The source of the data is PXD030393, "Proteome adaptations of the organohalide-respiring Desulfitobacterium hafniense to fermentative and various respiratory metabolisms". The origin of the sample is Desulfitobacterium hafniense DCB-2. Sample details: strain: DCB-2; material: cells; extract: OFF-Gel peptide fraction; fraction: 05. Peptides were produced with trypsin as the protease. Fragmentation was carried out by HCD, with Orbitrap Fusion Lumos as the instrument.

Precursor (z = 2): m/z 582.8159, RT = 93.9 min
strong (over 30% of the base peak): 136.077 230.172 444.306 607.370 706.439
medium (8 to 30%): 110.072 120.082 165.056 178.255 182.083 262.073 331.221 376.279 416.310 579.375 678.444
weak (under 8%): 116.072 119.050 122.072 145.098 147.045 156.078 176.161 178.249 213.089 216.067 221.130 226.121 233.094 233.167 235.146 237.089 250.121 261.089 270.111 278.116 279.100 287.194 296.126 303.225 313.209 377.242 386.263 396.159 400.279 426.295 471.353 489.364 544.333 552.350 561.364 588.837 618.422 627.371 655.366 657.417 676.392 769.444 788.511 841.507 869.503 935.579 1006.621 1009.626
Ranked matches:
- [+229.1629]-TIYVYNY - 98%
Modifications: a TMT 6/10/11-plex tag on the N-terminus | Monoisotopic mass: 1163.6066 Da | Mass error: +9.2 ppm | Matched intensity: 67% | Bond coverage: 6 of 6 | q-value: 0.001 | Protein match: Putative amidase domain-containing protein (Dhaf_2504, B8FUB8) | Location: 400-406 | Protein's organism: Desulfitobacterium hafniense | Measured neutral mass: 1163.617 Da
Ion assignments:
- y1 +Y, 182.083
- y2 +N, 296.126
- b1 +[+229.1629]-T, 331.221
- b2 +I, 444.306
- b3 +Y, 607.370
- b4 +V, 706.439
- b5 +Y, 869.503
- y2-H2O, 278.116
- y2-NH3, 279.100
- b2-H2O, 426.295
- a1, 303.225
- a2, 416.310
- a3, 579.375
- a4, 678.444
- a5, 841.507
- imm(Y), 136.077
- intact tag, 230.172